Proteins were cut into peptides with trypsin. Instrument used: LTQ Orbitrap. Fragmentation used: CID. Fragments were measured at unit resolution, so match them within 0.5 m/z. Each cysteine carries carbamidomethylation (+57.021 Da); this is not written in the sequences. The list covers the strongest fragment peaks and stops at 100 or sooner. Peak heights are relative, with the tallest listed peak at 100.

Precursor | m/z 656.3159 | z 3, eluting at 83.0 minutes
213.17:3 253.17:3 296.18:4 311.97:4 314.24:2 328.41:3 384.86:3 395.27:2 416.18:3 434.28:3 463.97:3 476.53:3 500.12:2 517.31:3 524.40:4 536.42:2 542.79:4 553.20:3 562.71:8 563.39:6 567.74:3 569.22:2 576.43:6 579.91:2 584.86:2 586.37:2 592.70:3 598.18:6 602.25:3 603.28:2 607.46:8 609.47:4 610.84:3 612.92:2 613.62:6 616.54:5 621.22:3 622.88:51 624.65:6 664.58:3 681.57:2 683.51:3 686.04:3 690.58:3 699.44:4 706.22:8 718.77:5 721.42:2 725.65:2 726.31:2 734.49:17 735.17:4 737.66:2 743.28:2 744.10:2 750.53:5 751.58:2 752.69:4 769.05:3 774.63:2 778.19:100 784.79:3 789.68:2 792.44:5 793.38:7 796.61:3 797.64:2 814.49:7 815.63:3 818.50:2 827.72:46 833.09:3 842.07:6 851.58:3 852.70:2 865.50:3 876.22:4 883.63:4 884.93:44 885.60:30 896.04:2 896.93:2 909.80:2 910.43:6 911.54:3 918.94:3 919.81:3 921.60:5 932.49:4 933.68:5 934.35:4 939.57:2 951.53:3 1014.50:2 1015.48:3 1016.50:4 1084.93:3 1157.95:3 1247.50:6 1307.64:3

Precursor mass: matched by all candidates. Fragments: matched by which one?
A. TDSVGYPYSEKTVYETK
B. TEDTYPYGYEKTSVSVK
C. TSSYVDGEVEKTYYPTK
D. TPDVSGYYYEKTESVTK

D
Matches among the b and y ions: 11 for A, 2 for B, 3 for C and 19 for D.

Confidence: confident, 99%
Annotation: b3 = 314.24 | y4 = 434.28 | y5 = 563.39 | y16+++ = 622.88 | y12++ = 734.49 | y13++ = 778.19 | y7 = 792.44 | y14++ = 827.72 | y15++ = 884.93 | y8 = 921.60